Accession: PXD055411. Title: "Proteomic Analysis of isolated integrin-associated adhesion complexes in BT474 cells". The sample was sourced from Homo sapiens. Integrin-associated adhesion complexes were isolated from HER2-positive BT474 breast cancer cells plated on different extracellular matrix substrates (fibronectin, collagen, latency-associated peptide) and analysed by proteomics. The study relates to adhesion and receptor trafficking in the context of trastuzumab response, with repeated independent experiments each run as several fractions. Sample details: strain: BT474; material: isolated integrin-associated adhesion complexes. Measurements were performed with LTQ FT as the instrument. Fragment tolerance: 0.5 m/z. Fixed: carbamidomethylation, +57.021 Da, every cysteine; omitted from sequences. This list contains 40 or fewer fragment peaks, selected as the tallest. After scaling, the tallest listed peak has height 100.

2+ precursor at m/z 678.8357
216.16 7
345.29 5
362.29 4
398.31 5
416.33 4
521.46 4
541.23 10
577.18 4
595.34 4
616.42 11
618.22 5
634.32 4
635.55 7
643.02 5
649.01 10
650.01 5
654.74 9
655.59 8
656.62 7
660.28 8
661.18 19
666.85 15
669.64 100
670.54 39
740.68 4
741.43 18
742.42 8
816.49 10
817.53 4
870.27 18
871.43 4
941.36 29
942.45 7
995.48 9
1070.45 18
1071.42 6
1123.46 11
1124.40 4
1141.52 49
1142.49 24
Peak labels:
541.23	y4
741.43	y6 +SL
870.27	y7 +E
941.36	y8 +A
1070.45	y9 +E
1141.52	y10 +A
635.55	y11 2+ +K
216.16	b2 +SK
416.33	b4 +AE
616.42	b6 +AE
816.49	b8 +SL
362.29	y6-H2O 2+
1123.46	y10-H2O
398.31	b4-H2O
669.64	prec-H2O 2+
742.42	y6 M+1
817.53	b8 M+1
871.43	y7 M+1
942.45	y8 M+1
1071.42	y9 M+1
1124.40	y10-H2O M+1
1142.49	y10 M+1
Candidate: SKAEAESLYQSK[Oxidation]
ID confidence: 0.99
Other candidates: none
Modifications: oxidation on K12 | Elemental formula: C57H93N15O23 | Theoretical neutral mass: 1355.6569 Da | Backbone bonds with an ion: 7 of 11